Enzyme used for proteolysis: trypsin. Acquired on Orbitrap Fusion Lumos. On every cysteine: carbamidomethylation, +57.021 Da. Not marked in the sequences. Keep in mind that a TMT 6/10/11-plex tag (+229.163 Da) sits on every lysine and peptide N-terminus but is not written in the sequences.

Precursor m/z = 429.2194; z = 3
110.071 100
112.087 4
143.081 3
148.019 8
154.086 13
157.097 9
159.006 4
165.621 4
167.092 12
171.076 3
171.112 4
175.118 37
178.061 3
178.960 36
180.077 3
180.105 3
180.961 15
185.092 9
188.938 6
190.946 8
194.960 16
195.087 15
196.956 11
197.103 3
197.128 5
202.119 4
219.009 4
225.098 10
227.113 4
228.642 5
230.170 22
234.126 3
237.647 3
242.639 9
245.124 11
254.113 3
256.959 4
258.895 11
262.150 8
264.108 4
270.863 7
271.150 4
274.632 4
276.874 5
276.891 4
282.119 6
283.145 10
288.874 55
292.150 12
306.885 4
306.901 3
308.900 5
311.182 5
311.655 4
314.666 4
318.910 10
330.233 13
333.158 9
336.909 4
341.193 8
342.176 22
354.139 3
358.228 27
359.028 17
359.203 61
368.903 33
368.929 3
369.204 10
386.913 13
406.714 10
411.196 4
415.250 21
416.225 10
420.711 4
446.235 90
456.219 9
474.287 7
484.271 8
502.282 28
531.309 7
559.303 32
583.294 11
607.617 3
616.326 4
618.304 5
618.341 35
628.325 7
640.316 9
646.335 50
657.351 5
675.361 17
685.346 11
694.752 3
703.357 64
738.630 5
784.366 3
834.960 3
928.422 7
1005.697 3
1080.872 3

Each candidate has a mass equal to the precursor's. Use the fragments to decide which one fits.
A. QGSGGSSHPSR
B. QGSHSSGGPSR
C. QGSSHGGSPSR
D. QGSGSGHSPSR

D; QGSGSGHSPSR. Counting the matched b and y ions gives 14 for A, 10 for B, 11 for C and 17 for D.

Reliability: 0.99
Annotation: 175.118 (y1) | 262.150 (y2) | 359.203 (y3) | 180.105 (y3²⁺) | 446.235 (y4) | 583.294 (y5) | 292.150 (y5²⁺) | 640.316 (y6) | 784.366 (y8) | 928.422 (y10) | 358.228 (b1) | 415.250 (b2) | 502.282 (b3) | 559.303 (b4) | 646.335 (b5) | 703.357 (b6) | 420.711 (b7²⁺) | 245.124 (y2-NH3) | 341.193 (y3-H2O) | 342.176 (y3-NH3) | 283.145 (y5-H2O²⁺) | 311.655 (y6-H2O²⁺) | 484.271 (b3-H2O) | 628.325 (b5-H2O) | 685.346 (b6-H2O) | 330.233 (a1) | 474.287 (a3) | 531.309 (a4) | 618.341 (a5) | 675.361 (a6) | 157.097 (int. SP-CO) | 167.092 (int. GH-CO) | 185.092 (int. SP) | 195.087 (int. GH) | 197.103 (int. HS-CO) | 225.098 (int. HS) | 264.108 (int. SGH-H2O) | 282.119 (int. SGH) | 110.071 (imm. H) | 112.087 (imm. R-NH3) | 230.170 (whole tag)